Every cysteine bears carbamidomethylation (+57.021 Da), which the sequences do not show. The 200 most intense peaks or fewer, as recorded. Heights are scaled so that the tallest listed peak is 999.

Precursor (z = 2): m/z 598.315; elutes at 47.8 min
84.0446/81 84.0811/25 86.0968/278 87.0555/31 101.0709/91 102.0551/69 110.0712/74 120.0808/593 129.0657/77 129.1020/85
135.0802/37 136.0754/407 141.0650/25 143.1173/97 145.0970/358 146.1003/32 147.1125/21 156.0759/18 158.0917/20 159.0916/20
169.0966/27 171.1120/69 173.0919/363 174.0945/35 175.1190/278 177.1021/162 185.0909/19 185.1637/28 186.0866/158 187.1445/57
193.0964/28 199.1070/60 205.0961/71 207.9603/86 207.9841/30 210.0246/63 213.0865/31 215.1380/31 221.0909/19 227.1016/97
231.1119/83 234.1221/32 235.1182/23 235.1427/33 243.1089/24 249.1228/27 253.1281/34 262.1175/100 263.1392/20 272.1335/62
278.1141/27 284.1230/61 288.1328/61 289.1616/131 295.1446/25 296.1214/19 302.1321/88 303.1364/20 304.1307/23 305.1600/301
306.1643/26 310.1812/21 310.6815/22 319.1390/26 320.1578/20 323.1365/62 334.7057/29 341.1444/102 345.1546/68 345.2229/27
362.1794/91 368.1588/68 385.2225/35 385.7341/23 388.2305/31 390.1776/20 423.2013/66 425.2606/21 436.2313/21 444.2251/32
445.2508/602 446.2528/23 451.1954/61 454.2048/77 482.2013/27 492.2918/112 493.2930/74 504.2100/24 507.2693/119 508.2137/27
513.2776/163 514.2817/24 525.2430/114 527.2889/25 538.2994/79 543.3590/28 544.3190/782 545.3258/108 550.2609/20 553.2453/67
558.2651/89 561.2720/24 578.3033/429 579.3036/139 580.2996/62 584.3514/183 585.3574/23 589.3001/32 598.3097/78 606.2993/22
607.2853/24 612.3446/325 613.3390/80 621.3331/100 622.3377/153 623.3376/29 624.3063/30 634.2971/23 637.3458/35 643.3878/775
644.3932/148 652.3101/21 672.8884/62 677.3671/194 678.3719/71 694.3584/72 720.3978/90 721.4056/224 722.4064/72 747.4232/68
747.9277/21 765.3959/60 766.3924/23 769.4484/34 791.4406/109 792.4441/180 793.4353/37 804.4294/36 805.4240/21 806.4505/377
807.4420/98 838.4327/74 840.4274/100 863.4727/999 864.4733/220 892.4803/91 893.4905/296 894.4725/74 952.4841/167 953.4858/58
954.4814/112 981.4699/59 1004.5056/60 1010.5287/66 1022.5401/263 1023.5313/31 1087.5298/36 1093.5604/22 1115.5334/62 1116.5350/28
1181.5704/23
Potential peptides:
#1 AGGFGYVVGVNR, 99%
Mods: none | Theoretical neutral mass: 1194.6146 Da | Share of listed intensity explained: 40% | Backbone bonds with an ion: 10 of 11 | Neutral mass: 1194.615 Da | Residues whose order the peaks leave open: A1-G2
Ion assignments:
87.0555 N immonium
101.0709 a2
120.0808 F immonium
129.0657 b2
136.0754 Y immonium
158.0917 a3
175.1190 y1
186.0866 b3
262.1175 int GGF
272.1335 y2-NH3
289.1616 y2
319.1390 int GGFG
320.1578 int GYV
362.1794 a5
368.1588 int FGY
388.2305 y3
390.1776 b5
445.2508 y4
446.2528 y4 isotope
525.2430 a6
527.2889 y5-NH3
544.3190 y5
545.3258 y5 isotope
553.2453 b6
598.3097 p++
634.2971 b7-H2O
643.3878 y6
644.3932 y6 isotope
652.3101 b7
806.4505 y7
863.4727 y8
864.4733 y8 isotope
Probably co-isolated: TAETAVEFGLR, charge 2, m/z 597.31; its peaks: b2 173.0919, b3 302.1321, y3 345.2229, y4 492.2918, y5 621.3331, y6 720.3978, y7 791.4406

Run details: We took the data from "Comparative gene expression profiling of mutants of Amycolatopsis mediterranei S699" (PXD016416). The sample was obtained from Amycolatopsis mediterranei S699. The sample: material: cells. The proteins underwent trypsin digestion. Instrument for these spectra: Q Exactive.